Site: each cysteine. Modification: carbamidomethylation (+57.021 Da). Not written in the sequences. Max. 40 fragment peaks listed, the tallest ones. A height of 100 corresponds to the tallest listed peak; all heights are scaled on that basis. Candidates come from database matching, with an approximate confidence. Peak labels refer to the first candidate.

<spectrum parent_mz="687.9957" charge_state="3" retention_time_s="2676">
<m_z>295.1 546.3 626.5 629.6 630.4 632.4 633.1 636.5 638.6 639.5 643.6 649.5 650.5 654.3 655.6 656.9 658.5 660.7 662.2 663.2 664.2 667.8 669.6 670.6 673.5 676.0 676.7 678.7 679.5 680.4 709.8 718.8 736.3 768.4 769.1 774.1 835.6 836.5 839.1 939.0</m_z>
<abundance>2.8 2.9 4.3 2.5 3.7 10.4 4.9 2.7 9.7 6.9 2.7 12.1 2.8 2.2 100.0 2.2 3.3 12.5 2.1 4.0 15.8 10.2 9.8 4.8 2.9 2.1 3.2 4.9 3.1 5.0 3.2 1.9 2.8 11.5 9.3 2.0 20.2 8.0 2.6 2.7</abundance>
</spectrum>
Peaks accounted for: y5 at 546.3, y17³⁺ at 632.4, prec-H3PO4³⁺ at 655.6, y12-H2O²⁺ at 664.2, y12²⁺ at 673.5, b13-H3PO4²⁺ at 709.8, y15²⁺ at 835.6
Sequence: S(ph)PKPVKPVEDEDDTGLQK
Posterior probability: 85%
Also possible: none
Calculated mass: 2060.9667 Da; Mass error: -0.7 ppm; Share of listed intensity explained: 48%; Backbone bonds with an ion: 4 of 17; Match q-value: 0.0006; Protein: Protocadherin 1 (Pcdh1, F7BJK1); Residues: 757-774; Protein's organism: Mus musculus; Neutral mass: 2060.965 Da; Order not shown by the fragments: P2-K3, P4-K6, P7-D13, T14-K18

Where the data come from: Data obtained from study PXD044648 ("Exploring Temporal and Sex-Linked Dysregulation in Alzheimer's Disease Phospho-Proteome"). Material from Mus musculus was analysed. Experimental condition: material: hippocampus; time: 9 months of age; extract: TiO2-enriched phosphopeptides. Proteins were cut into peptides with trypsin. Fragmentation by CID; spectra measured on LTQ Orbitrap Elite. Fragment tolerance: 0.5 m/z.